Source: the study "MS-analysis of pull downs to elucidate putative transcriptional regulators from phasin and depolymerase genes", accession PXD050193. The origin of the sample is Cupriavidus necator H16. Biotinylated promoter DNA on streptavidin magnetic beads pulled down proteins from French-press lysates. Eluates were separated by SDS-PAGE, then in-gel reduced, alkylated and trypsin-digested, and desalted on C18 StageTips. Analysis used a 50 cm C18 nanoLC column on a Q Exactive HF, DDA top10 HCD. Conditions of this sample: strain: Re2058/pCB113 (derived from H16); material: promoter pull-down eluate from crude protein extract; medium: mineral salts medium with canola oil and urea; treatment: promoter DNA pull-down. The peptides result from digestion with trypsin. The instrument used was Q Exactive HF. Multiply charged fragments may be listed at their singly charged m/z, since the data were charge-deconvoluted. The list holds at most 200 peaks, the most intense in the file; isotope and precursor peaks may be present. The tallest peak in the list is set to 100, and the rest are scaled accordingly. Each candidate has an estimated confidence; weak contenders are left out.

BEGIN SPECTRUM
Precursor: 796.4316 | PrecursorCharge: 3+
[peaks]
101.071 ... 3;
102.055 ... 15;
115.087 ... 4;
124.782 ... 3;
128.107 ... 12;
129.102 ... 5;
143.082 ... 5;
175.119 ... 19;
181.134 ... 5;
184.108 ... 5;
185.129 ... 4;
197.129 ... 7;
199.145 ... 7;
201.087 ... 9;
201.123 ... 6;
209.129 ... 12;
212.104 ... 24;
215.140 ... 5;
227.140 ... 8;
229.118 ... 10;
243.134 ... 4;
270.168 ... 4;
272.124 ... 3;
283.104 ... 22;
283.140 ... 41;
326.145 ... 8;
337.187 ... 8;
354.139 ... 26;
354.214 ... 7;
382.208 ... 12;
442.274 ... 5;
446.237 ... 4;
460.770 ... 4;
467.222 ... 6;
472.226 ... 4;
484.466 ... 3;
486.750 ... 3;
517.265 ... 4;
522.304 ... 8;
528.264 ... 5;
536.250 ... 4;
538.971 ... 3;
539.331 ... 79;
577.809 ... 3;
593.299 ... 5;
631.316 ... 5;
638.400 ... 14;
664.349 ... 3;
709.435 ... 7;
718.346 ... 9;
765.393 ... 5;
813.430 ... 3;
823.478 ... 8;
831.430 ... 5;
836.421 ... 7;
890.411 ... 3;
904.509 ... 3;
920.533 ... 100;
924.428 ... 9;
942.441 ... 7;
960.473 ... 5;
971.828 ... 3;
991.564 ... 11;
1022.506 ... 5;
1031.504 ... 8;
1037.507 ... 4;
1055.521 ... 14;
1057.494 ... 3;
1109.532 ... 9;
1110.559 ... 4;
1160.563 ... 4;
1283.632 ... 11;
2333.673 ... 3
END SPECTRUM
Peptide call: [+42.0106]-LAEDKDLDLVEIAPNAVPPVAR
Probability correct: 70%
Peak identities: 920.533 (y9+), 539.331 (y5+), 283.140 (internal-APN), 212.104 (internal-PN), 175.119 (y1+), 102.055 (E immonium), 638.400 (y6+), 1055.521 (b9+), 209.129 (b2-H2O+), 128.107 (a1+), 382.208 (internal-PNAV), 1283.632 (b11+), 991.564 (y10+), 229.118 (internal-DL), 201.087 (internal-AE), 924.428 (b8-H2O+), 823.478 (y8+), 227.140 (b2+), 522.304 (y5-NH3+), 942.441 (b8+), 199.145 (a2+), 709.435 (y7+), 197.129 (internal-VP), 201.123 (internal-DL-CO), 831.430 (b15-NH3++), 215.140 (internal-EI-CO), 528.264 (b9++), 442.274 (y4+), 184.108 (internal-PN-CO), 460.770 (y9++), 270.168 (y5++), 185.129 (internal-IA), 1037.507 (b9-H2O+), 243.134 (internal-EI), 577.809 (b10++)